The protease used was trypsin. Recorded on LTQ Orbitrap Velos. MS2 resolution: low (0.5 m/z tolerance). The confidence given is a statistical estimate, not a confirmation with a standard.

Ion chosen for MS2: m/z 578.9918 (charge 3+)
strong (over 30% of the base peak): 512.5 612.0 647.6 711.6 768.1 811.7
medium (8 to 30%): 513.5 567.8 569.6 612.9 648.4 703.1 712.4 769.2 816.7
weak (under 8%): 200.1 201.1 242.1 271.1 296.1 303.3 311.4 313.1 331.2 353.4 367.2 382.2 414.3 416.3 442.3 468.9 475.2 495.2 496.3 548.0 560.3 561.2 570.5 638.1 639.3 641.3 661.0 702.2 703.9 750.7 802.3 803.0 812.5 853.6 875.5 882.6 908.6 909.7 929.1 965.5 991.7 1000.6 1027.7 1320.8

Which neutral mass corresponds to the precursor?
1733.954 Da, where the mass equals 3 times (m/z − 1.00728).

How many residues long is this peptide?
The peptide is 18 residues long.

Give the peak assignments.
853.6 y8 | 612.0 y13 2+ | 647.6 y14 2+ +A | 711.6 y15 2+ +Q | 768.1 y16 2+ +I | 811.7 y17 2+ +S | 201.1 b2 +LS | 442.3 b4 +IQ | 882.6 b10 | 296.1 b3-H2O | 495.2 b5-H2O | 414.3 a4 | 512.5 y10 2+ or y16 3+

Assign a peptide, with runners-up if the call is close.
LSIQAGAAGIIVSNHGAR [99%]

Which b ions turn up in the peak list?
b2, b4 and b10.

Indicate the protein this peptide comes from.
(S)-2-hydroxy-acid oxidase (D5086_0000240600, A0A4U5NR44), residues 240 to 257 (not unique: other genes encoding it, 3).

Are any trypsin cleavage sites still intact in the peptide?
No site was missed.